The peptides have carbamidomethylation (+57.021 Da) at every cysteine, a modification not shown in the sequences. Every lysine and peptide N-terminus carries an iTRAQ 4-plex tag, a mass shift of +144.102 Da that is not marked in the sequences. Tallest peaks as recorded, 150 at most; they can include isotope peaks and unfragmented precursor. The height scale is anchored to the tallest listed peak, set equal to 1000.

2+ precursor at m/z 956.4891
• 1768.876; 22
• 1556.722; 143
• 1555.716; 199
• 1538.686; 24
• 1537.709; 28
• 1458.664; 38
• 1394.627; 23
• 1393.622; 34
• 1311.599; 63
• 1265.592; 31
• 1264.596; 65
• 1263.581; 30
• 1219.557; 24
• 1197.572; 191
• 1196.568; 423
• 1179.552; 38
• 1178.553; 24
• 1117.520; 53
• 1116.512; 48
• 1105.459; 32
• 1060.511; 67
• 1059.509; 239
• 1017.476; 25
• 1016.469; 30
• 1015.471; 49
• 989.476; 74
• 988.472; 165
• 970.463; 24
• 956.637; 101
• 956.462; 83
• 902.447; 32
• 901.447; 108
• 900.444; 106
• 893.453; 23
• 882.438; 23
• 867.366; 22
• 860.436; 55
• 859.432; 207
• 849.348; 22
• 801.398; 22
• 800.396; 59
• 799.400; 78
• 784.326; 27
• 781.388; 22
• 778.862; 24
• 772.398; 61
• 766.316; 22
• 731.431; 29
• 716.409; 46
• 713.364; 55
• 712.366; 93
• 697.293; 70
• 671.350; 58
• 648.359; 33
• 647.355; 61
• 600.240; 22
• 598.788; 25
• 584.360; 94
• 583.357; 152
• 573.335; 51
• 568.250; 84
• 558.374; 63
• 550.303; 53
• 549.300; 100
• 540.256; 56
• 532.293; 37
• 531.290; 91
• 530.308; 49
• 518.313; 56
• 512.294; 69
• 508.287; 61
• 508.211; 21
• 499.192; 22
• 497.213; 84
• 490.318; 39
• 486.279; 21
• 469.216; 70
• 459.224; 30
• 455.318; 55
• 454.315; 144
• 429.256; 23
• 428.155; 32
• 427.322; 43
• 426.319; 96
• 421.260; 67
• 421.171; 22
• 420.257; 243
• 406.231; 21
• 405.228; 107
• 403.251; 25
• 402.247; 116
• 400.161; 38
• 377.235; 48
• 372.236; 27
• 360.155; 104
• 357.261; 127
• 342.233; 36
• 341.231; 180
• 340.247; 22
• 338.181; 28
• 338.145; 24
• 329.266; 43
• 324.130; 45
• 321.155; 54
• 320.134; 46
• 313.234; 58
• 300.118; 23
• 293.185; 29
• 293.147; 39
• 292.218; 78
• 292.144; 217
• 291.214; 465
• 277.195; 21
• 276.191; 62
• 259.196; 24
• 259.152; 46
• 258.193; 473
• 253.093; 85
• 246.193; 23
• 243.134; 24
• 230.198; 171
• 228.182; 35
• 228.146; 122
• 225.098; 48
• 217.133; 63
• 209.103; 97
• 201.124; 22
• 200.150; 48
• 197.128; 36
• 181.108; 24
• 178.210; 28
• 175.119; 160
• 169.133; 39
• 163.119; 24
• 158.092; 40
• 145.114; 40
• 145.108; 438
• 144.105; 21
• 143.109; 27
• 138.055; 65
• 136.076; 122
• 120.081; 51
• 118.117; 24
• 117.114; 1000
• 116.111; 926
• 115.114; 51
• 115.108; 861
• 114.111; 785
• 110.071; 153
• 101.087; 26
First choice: LVPFDHAESTYGLYR (confidence 99%)
Modifications: only the fixed ones | Formula: C86[13C]3H130N21[15N]O25 | Theoretical neutral mass: 1910.9648 Da | Precursor error: -0.6 ppm | Share of listed intensity explained: 61% | Cleavages seen: 13 of 14 | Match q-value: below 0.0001
Annotated peaks: 110.071 (immonium H) | 114.111 (tag reporter) | 115.108 (tag reporter) | 115.114 (tag reporter) | 116.111 (tag reporter) | 117.114 (tag reporter) | 118.117 (tag reporter 13C) | 120.081 (immonium F) | 136.076 (immonium Y) | 145.108 (cleaved tag) | 158.092 (y1-NH3) | 175.119 (y1) | 230.198 (a1) | 258.193 (b1) | 259.196 (b1 13C) | 320.134 (internal-HAE-H2O) | 321.155 (y2-NH3) | 324.130 (internal-DHA) | 329.266 (a2) | 338.145 (internal-HAE) | 338.181 (y2) | 357.261 (b2) | 360.155 (internal-PFD) | 400.161 (internal-FDH) | 426.319 (a3) | 427.322 (a3 13C) | 454.315 (b3) | 455.318 (b3 13C) | 459.224 (internal-VPFD) | 497.213 (internal-PFDH) | 508.287 (y4) | 568.250 (internal-PFDHA) | 598.788 (y10 2+) | 671.350 (y5) | 697.293 (internal-PFDHAE) | 716.409 (b5) | 772.398 (y6) | 859.432 (y7) | 860.436 (y7 13C) | 970.463 (y8-H2O) | 988.472 (y8) | 989.476 (y8 13C) | 1059.509 (y9) | 1060.511 (y9 13C) | 1178.553 (y10-H2O) | 1179.552 (y10-NH3) | 1196.568 (y10) | 1197.572 (y10 13C) | 1311.599 (y11) | 1458.664 (y12) | 1537.709 (y13-H2O) | 1538.686 (y13-NH3) | 1555.716 (y13) | 1556.722 (y13 13C)

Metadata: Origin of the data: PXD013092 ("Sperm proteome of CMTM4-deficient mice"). Source species: Mus musculus. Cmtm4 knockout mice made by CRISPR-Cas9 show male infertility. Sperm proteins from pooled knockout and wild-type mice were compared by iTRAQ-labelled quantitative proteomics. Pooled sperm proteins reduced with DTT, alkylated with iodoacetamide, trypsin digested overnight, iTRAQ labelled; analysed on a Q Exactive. Experimental condition: material: sperm; itraq mix: Cmtm4 knockout and wild type. Digestion was done with trypsin. Run on Q Exactive.